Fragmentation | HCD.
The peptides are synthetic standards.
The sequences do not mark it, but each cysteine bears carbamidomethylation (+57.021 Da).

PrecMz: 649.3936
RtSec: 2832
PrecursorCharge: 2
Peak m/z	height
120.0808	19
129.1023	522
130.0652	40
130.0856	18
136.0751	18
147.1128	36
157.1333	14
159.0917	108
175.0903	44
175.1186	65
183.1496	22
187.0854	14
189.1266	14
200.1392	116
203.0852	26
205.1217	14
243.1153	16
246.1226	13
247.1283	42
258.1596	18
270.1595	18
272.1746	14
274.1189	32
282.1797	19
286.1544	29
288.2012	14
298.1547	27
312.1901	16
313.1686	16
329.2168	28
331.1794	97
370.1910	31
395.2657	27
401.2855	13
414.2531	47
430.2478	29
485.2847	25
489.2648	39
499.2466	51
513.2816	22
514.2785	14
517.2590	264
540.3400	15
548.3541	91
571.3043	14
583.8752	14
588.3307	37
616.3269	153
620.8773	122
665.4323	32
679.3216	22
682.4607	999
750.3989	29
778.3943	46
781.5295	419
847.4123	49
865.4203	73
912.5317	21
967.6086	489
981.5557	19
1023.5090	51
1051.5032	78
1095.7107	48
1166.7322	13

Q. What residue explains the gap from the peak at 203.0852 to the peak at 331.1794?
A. Measured gap 128.0942 versus residue mass 128.0950: a match to lysine (K).

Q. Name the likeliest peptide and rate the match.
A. MAKWVPALLLR [99%]

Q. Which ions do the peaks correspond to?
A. imm. W = 159.0917 | a2 = 175.0903 | y1 = 175.1186 | internal AK = 200.1392 | b2 = 203.0852 | internal WV-CO = 258.1596 | internal PAL = 282.1797 | internal WV = 286.1544 | y2 = 288.2012 | b3-H2O = 313.1686 | b3 = 331.1794 | internal PALL = 395.2657 | y3 = 401.2855 | internal KWV = 414.2531 | internal AKWV = 485.2847 | a4 = 489.2648 | b4-H2O = 499.2466 | b4 = 517.2590 | y9++ = 548.3541 | y10++ = 583.8752 | a5 = 588.3307 | b5 = 616.3269 | y6-NH3 = 665.4323 | y6 = 682.4607 | y7 = 781.5295 | y8 = 967.6086 | y9 = 1095.7107 | y10 = 1166.7322

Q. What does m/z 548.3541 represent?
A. m/z 548.3541 represents y9++, namely the last 9 residues (KWVPALLLR), charge 2+.